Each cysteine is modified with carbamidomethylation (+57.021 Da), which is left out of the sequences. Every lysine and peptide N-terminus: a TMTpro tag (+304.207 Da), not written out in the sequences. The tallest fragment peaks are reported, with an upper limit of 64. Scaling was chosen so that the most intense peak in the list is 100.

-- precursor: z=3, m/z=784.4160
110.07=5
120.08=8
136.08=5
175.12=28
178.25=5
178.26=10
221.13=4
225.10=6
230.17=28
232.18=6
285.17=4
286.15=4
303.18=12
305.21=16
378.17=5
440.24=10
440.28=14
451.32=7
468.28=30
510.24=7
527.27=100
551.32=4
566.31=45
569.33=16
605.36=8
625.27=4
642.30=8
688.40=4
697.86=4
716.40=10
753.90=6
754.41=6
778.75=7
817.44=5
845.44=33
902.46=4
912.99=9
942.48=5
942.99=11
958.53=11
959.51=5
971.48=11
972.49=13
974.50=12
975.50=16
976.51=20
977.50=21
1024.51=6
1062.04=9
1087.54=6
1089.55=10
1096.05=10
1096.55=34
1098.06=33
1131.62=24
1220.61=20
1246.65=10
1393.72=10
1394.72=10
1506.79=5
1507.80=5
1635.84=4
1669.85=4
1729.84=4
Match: YTFEIFDGKDSHQR (0.99)
Mods: only the fixed ones | Chemical formula: C94[13C]14H161N23[15N]4O31 | Mass error: +2.5 ppm | Matched intensity: 64% | Bonds covered: 12 of 13 | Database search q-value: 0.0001 | Source protein: Myomesin 2 (Myom2, Q14BI5) | Taxon: Mus musculus | Measured neutral mass: 2350.226 Da | Stretches of unproven order: G8-K9
Explained peaks:
y1 175.12
y2 303.18
y3 440.24
y4 527.27
y5 642.30
y7 1131.62
y7^2 566.31
y8 1246.65
y9 1393.72
y10 1506.79
y10^2 753.90
y11 1635.84
y13^2 942.48
b1 468.28
b2 569.33
b3 716.40
b4 845.44
b5 958.53
b7 1220.61
b10^2 912.99
y2-H2O 285.17
y2-NH3 286.15
y4-NH3 510.24
y5-NH3 625.27
b2-H2O 551.32
a1 440.28
a3 688.40
a4 817.44
parent-NH3^3 778.75
int SH 225.10
int TFE 378.17
int DGK 605.36
imm H 110.07
imm F 120.08
imm Y 136.08
whole tag 305.21
y10^2 isotope 754.41
y9 isotope 1394.72
y10 isotope 1507.80

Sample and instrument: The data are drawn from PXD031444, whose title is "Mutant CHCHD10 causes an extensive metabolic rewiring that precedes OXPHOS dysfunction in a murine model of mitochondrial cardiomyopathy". The sample under study is from Mus musculus. The sample: material: heart. Peptides were produced with trypsin as the protease. Peptides were fragmented with HCD and the spectra were recorded on Orbitrap Fusion Lumos.